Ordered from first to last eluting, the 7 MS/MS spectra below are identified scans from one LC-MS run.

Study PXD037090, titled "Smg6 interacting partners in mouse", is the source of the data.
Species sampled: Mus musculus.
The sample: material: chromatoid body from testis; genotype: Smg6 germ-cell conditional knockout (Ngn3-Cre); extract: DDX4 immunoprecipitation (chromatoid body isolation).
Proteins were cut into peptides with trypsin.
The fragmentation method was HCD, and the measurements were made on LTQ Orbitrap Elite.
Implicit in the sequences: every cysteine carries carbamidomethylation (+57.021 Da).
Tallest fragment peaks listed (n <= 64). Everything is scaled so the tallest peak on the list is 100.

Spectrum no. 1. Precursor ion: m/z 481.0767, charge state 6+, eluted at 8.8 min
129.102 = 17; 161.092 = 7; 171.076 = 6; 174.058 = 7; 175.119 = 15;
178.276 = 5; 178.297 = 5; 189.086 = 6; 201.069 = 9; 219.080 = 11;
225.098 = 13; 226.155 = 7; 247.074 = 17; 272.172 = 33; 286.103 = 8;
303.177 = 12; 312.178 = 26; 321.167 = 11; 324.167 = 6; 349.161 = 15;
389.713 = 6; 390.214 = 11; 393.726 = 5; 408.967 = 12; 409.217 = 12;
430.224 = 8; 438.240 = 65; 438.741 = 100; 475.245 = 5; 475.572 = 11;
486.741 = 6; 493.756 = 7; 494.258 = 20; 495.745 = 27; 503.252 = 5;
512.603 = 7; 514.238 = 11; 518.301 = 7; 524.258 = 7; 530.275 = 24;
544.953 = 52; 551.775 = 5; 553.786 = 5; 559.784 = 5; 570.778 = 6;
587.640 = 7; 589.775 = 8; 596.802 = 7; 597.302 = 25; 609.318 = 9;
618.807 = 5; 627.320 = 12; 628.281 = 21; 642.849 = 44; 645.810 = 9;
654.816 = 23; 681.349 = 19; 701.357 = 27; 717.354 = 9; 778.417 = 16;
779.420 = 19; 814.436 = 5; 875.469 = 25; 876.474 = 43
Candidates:
  MPGGPKPGGGPGMGAPGGHPKPPHRGGGEPR (0.90)
Mods: none | Error: +1.0 ppm | Explained intensity: 24% | Backbone bonds with an ion: 9 of 30 | Organism: Mus musculus
Matched peaks: 175.119 -> y1, 272.172 -> y2, 324.167 -> b7-H2O++, 349.161 -> int(PGGH), 486.741 -> b12-H2O++, 495.745 -> b12++, 512.603 -> y15+++, 530.275 -> y10++, 544.953 -> y16+++, 587.640 -> y18+++, 589.775 -> b14++, 642.849 -> y12++

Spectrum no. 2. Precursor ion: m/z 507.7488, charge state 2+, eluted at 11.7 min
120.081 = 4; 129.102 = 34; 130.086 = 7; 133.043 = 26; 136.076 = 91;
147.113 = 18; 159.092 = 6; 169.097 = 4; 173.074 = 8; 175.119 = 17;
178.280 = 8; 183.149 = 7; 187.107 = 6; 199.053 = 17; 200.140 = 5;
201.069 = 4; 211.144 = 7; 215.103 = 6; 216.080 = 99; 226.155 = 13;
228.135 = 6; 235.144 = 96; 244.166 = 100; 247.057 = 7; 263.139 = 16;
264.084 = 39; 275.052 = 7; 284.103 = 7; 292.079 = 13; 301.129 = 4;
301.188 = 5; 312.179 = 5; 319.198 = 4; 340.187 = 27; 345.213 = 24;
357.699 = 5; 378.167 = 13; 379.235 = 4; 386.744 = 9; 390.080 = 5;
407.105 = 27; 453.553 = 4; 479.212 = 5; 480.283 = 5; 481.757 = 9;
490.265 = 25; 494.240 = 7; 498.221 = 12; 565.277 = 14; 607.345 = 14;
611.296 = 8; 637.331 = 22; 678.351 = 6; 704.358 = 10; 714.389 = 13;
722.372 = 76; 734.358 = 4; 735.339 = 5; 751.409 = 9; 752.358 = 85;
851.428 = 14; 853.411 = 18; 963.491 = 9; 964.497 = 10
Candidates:
  YVDFGNTAK (0.99)
Mods: none | Error: +1.2 ppm | Explained intensity: 37% | Backbone bonds with an ion: 6 of 8 | Organism: Mus musculus
Matched peaks: 120.081 -> Imm-F, 129.102 -> y1-H2O, 130.086 -> y1-NH3, 136.076 -> Imm-Y, 147.113 -> y1, 200.140 -> y2-H2O, 235.144 -> a2, 263.139 -> b2, 301.188 -> y3-H2O, 319.198 -> y3, 378.167 -> b3, 490.265 -> y5, 637.331 -> y6, 735.339 -> y7-NH3, 752.358 -> y7, 851.428 -> y8
Likely co-fragmented peptide: CMDVYTPK [z=2] - 244.166 -> y2, 292.079 -> b2, 345.213 -> y3, 407.105 -> b3, 607.345 -> y5, 722.372 -> y6, 853.411 -> y7

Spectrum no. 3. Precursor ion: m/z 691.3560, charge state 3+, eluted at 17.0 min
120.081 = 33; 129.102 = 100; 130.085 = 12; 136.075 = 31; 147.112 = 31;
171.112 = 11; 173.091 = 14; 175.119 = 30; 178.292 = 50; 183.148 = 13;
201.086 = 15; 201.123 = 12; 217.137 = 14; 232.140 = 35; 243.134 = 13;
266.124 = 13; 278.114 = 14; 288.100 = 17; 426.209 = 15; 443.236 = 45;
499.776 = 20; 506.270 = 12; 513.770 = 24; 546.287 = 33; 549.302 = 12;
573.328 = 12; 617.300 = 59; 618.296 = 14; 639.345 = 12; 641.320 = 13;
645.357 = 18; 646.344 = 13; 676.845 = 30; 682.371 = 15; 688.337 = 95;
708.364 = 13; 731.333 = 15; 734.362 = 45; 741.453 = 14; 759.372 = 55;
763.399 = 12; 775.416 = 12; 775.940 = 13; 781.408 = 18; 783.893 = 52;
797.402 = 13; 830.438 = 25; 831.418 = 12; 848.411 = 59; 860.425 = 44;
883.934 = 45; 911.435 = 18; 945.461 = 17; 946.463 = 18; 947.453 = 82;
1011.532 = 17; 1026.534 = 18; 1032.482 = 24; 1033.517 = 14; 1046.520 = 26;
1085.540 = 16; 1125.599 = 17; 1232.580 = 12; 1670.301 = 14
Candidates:
  HQKDVFLSAVSTAASSPGNR (0.90)
Mods: none | Error: +0.7 ppm | Explained intensity: 37% | Backbone bonds with an ion: 9 of 19 | Organism: Mus musculus
Matched peaks: 120.081 -> Imm-F, 175.119 -> y1, 266.124 -> b2, 426.209 -> y4-NH3, 443.236 -> y4, 513.770 -> b9++, 617.300 -> y6, 688.337 -> y7, 759.372 -> y8, 860.425 -> y9, 883.934 -> b18-NH3++, 947.453 -> y10, 1026.534 -> b9, 1046.520 -> y11, 1125.599 -> b10

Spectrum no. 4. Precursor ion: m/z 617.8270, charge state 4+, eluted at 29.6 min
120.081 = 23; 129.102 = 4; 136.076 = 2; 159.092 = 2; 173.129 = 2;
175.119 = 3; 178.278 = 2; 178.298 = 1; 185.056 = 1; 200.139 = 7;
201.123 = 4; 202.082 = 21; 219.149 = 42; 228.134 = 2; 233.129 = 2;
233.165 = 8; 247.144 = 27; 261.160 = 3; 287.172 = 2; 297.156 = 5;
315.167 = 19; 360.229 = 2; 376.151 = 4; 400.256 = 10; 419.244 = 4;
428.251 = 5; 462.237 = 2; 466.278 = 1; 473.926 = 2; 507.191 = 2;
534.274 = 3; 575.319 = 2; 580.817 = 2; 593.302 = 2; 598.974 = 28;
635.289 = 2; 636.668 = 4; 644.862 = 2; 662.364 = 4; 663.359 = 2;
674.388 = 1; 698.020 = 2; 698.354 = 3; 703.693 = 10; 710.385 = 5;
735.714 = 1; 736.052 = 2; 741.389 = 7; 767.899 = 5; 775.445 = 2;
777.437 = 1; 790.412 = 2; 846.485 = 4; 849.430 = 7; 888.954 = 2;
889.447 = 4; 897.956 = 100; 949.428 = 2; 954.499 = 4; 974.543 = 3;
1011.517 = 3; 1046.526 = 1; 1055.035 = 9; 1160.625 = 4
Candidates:
  VFISNIPYDMKWQAIKDLMR (0.99)
Mods: none | Error: +1.3 ppm | Explained intensity: 91% | Backbone bonds with an ion: 18 of 19 | Organism: Mus musculus
Matched peaks: 120.081 -> Imm-F, 136.076 -> Imm-Y, 159.092 -> Imm-W, 173.129 -> int(IS-CO), 175.119 -> y1, 200.139 -> int(NI-CO), 201.123 -> int(IS), 202.082 -> int(SN), 219.149 -> a2, 228.134 -> int(NI), 233.165 -> int(FI-CO), 247.144 -> b2, 261.160 -> int(FI), 297.156 -> int(ISN-H2O), 315.167 -> int(ISN), 360.229 -> b3, 376.151 -> int(PYD), 419.244 -> y3, 428.251 -> int(ISNI), 462.237 -> int(FISN), 473.926 -> y11+++, 507.191 -> int(PYDM), 534.274 -> y4, 580.817 -> y9++, 598.974 -> y14+++, 635.289 -> int(PYDMK), 636.668 -> y15+++, 644.862 -> y10++, 662.364 -> y5, 674.388 -> b6, 703.693 -> y17+++, 710.385 -> y11++, 741.389 -> y18+++, 767.899 -> y12++, 775.445 -> y6, 790.412 -> y19+++, 846.485 -> y7, 849.430 -> y13++, 888.954 -> y14-H2O++, 889.447 -> y14-NH3++, 897.956 -> y14++, 954.499 -> y15++, 974.543 -> y8, 1011.517 -> y16++, 1046.526 -> y17-NH3++, 1055.035 -> y17++, 1160.625 -> y9

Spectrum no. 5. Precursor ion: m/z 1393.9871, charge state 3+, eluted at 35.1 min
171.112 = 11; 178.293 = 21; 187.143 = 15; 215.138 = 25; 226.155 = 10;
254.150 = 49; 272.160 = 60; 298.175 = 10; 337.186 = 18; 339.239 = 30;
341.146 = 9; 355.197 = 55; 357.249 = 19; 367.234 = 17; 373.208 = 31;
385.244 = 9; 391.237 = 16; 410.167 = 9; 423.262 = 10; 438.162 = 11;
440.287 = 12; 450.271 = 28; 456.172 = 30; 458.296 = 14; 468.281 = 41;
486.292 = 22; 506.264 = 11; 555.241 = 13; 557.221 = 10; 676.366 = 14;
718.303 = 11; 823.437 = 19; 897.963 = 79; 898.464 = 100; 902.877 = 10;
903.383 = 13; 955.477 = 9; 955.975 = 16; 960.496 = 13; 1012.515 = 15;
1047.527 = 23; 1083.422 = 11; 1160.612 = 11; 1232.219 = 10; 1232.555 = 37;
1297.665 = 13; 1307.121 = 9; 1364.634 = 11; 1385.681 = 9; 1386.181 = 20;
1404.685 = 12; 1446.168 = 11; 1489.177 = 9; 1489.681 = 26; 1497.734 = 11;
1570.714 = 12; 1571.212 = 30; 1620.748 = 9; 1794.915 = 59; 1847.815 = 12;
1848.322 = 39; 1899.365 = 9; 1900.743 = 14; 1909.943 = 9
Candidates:
  LGTITPDGADVYSYDEDDMVLDPSLAEHLSHFGIDMLK (0.90)
Mods: none | Error: +1.3 ppm | Explained intensity: 64% | Backbone bonds with an ion: 16 of 37 | Organism: Mus musculus
Matched peaks: 171.112 -> b2, 254.150 -> b3-H2O, 272.160 -> b3, 298.175 -> int(PSL), 341.146 -> int(PDGA), 357.249 -> a4, 367.234 -> b4-H2O, 373.208 -> int(GTIT), 385.244 -> b4, 391.237 -> y3, 456.172 -> int(PDGAD), 458.296 -> a5, 468.281 -> b5-H2O, 486.292 -> b5, 506.264 -> y4, 555.241 -> int(PDGADV), 676.366 -> y6, 823.437 -> y7, 897.963 -> y16++, 898.464 -> y16++ M+1, 955.477 -> y17++, 955.975 -> y17++ M+1, 960.496 -> y8, 1047.527 -> y9, 1160.612 -> y10, 1297.665 -> y11, 1489.177 -> y26++, 1489.681 -> y26++ M+1, 1570.714 -> y27++, 1571.212 -> y27++ M+1, 1794.915 -> y16, 1847.815 -> y33++, 1848.322 -> y33++ M+1, 1909.943 -> y17

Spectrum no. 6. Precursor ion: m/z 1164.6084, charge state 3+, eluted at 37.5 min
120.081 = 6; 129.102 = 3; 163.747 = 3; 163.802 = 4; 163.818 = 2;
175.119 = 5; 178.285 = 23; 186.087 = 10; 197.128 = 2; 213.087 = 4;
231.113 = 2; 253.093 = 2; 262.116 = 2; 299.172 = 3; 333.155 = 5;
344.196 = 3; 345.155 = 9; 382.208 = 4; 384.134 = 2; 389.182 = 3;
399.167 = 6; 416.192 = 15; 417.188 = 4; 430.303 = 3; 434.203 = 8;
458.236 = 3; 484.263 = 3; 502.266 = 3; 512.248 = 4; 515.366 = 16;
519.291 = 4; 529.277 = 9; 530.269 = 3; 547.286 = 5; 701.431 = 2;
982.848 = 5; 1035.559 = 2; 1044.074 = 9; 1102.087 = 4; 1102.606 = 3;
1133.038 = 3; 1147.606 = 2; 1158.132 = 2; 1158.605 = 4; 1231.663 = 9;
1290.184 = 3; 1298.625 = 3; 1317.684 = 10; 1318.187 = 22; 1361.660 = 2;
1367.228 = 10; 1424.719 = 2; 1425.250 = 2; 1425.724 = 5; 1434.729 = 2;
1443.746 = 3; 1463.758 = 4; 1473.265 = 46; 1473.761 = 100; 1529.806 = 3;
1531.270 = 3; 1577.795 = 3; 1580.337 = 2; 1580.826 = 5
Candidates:
  ANFTLPDVGDFLDEVLFIELQREEADKLVR (0.90)
Mods: none | Error: +1.4 ppm | Explained intensity: 69% | Backbone bonds with an ion: 12 of 29 | Organism: Mus musculus
Matched peaks: 120.081 -> Imm-F, 175.119 -> y1, 186.087 -> b2, 213.087 -> int(PD), 262.116 -> int(NF), 333.155 -> b3, 416.192 -> b4-H2O, 434.203 -> b4, 515.366 -> y4, 519.291 -> a5, 529.277 -> b5-H2O, 547.286 -> b5, 701.431 -> y6, 1035.559 -> y17-NH3++, 1044.074 -> y17++, 1158.132 -> y19++, 1158.605 -> prec-H2O+++, 1231.663 -> y20++, 1317.684 -> y22++, 1318.187 -> y22++ M+1, 1367.228 -> y23++, 1473.265 -> y25++, 1473.761 -> y25++ M+1, 1529.806 -> y26++, 1580.337 -> y27++, 1580.826 -> y27++ M+1

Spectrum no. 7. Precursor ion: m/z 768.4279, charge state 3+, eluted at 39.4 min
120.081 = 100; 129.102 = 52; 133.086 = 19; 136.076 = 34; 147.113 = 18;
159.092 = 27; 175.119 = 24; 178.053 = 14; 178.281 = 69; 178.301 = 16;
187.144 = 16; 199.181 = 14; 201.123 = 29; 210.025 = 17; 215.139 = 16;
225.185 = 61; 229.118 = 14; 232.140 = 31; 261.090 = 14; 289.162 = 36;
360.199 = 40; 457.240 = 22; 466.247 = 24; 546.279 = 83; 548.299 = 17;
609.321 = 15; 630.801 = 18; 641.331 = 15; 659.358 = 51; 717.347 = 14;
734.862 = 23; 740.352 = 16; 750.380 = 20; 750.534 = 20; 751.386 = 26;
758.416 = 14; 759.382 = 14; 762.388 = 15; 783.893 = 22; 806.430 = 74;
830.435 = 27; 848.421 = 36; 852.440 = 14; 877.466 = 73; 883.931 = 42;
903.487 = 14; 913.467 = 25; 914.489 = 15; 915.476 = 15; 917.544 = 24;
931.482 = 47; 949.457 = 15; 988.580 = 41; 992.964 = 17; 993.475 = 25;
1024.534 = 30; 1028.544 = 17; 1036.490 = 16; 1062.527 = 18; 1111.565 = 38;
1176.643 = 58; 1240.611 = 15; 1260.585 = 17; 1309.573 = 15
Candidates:
  CKITVVGVGNVGMACAISILLK (0.90)
Mods: only the fixed ones | Error: +1.9 ppm | Explained intensity: 13% | Backbone bonds with an ion: 7 of 21 | Organism: Mus musculus
Matched peaks: 129.102 -> y1-H2O, 147.113 -> y1, 187.144 -> y3++, 758.416 -> b7, 917.544 -> y8, 988.580 -> y9, 1028.544 -> b10, 1176.643 -> y11
Likely co-fragmented peptide: DRLSASSLTMESFAFLWAGGR [z=3] - 175.119 -> y1, 232.140 -> y2, 289.162 -> y3, 360.199 -> y4, 546.279 -> y5, 659.358 -> y6, 717.347 -> b7, 806.430 -> y7, 830.435 -> b8, 877.466 -> y8, 931.482 -> b9, 1024.534 -> y9, 1062.527 -> b10, 1111.565 -> y10, 1240.611 -> y11